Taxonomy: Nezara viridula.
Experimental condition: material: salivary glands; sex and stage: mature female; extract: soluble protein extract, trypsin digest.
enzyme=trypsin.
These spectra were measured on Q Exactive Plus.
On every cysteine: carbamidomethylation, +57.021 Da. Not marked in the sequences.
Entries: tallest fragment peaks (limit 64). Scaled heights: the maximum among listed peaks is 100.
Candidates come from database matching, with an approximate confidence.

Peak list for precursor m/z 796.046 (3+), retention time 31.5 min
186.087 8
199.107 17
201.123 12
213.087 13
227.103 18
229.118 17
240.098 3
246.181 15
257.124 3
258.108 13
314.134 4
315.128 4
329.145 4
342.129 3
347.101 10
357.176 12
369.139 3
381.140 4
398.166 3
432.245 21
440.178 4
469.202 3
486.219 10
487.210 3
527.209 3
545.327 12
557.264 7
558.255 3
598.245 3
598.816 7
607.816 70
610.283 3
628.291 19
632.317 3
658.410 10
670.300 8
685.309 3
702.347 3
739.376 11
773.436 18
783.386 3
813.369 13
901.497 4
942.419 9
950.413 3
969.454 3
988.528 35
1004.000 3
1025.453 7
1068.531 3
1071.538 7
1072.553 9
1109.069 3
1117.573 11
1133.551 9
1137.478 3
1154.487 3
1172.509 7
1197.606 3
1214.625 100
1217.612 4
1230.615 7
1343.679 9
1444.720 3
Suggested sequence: VEQEAAGQETEPESQDLLGEVK (99%)
Cleavages seen: 18 of 21 | From protein: Signal recognition particle subunit SRP68 (NEZAVI_LOCUS1134, A0A9P0E4R7) | Protein positions: 363-384 | Species: Nezara viridula | Observed mass: 2385.116 Da
Assigned peaks: 1214.625: y(11)+, 607.816: y(11)++, 988.528: y(9)+, 432.245: y(4)+, 628.291: b(6)+, 773.436: y(7)+, 227.103: EP internal, 229.118: b(2)+, 199.107: EP-CO internal, 246.181: y(2)+, 258.108: EQ internal, 813.369: b(8)+, 545.327: y(5)+, 357.176: b(3)+, 201.123: a(2)+, 1117.573: y(10)+, 658.410: y(6)+, 486.219: b(4)+, 942.419: b(9)+, 1343.679: y(12)+, 186.087: GQ internal, 670.300: PESQDL internal, 557.264: b(5)+, 598.816: y(11)-H2O++, 1172.509: b(11)+, 1025.453: b(10)-H2O+, 314.134: PES internal, 901.497: y(8)+, 329.145: QEA internal, 315.128: GQE internal, 610.283: b(6)-H2O+, 1154.487: b(11)-H2O+, 240.098: EQ-H2O internal, 1197.606: y(11)-NH3+, 1444.720: y(13)+, 257.124: AGQ internal, 685.309: b(7)+